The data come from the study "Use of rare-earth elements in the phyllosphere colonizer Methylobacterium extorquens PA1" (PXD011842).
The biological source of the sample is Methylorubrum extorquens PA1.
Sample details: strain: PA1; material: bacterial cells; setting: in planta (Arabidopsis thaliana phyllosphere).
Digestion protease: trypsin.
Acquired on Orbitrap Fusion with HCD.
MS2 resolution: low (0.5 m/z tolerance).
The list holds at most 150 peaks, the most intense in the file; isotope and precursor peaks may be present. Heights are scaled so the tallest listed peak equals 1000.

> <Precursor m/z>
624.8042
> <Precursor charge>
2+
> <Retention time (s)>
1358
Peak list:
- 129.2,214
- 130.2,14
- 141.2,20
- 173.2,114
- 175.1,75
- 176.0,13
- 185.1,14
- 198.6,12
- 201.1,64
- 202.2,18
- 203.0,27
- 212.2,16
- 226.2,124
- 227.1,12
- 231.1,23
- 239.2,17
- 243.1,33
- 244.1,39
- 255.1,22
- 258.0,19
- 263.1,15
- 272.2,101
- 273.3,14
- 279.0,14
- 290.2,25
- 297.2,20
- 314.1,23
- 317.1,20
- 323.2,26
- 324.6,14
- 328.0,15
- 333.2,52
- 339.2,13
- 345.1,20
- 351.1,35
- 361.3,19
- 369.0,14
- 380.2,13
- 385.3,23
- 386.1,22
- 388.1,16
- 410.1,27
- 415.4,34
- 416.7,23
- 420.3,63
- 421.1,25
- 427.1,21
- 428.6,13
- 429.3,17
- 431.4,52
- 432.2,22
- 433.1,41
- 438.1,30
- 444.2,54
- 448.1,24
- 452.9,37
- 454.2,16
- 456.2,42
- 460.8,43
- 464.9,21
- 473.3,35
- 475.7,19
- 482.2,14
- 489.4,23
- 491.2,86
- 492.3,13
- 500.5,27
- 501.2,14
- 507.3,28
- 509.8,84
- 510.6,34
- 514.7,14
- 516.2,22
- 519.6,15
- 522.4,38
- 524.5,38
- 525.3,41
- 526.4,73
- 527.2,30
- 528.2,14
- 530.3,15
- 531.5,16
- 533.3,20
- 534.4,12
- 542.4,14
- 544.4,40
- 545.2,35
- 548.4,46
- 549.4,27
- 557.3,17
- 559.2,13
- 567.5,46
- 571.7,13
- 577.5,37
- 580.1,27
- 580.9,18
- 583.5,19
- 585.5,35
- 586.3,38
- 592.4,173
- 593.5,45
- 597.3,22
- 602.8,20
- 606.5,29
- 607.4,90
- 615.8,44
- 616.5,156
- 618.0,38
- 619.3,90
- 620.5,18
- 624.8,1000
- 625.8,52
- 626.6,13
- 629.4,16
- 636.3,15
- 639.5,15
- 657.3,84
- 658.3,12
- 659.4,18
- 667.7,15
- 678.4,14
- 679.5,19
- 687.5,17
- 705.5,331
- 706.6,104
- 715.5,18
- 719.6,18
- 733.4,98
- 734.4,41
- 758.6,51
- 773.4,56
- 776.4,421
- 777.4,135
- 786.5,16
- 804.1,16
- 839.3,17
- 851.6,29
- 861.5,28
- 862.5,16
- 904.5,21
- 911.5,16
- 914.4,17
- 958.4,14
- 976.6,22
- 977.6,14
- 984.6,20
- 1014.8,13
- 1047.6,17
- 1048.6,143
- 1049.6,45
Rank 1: DDNKALTANMR (confidence 99%)
Modified residues: none
Intensity explained: 29%
Bond coverage: 9 of 10
Source protein: DNA starvation/stationary phase protection protein (KEC54_27210, A0A1P8QMF8)
Protein positions: 121-131
Neutral mass: 1247.594 Da
Order taken from the database: N9-M10
Assigned peaks:
y1	175.1
b2	231.1
a3	317.1
b3-NH3	328.0
b3	345.1
b8++	415.4
y3	420.3
y8++	452.9
b4-NH3	456.2
b4	473.3
y4	491.2
y4 isotope	492.3
y9++	509.8
b5	544.4
y10++	567.5
y5	592.4
y5 isotope	593.5
precursor-H2O++	615.8
b6	657.3
b6 isotope	658.3
y6	705.5
y6 isotope	706.6
y7	776.4
y7 isotope	777.4
y8	904.5